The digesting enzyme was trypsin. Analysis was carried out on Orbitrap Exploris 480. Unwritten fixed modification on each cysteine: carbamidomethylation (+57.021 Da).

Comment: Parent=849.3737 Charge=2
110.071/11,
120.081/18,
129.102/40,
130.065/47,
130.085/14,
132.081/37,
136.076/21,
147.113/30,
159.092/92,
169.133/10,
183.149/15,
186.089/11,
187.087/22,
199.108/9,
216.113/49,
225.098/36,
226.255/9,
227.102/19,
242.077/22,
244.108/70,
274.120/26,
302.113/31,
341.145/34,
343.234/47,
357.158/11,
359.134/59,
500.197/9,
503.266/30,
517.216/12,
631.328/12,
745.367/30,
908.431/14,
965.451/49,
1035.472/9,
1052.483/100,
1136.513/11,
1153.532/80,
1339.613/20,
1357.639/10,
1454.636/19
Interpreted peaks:
147.113 y1 +K
343.234 y3 +PV
503.266 y4 +C
631.328 y5 +Q
745.367 y6 +N
908.431 y7 +Y
965.451 y8 +G
1052.483 y9 +S
1153.532 y10 +T
1339.613 y11 +W
1454.636 y12 +D
244.108 b2 +GW
359.134 b3 +D
129.102 y1-H2O
130.085 y1-NH3
1136.513 y10-NH3
216.113 a2
274.120 int(WD-CO)
302.113 int(WD)
357.158 int(CPV)
136.076 Imm-Y
159.092 Imm-W
Rank 1: GWDWTSGYNQCPVK (high, 99%)
Molecular formula: C76H104N20O23S
Error: +1.4 ppm
Explained intensity: 71%
Precursor neutral mass: 1696.733 Da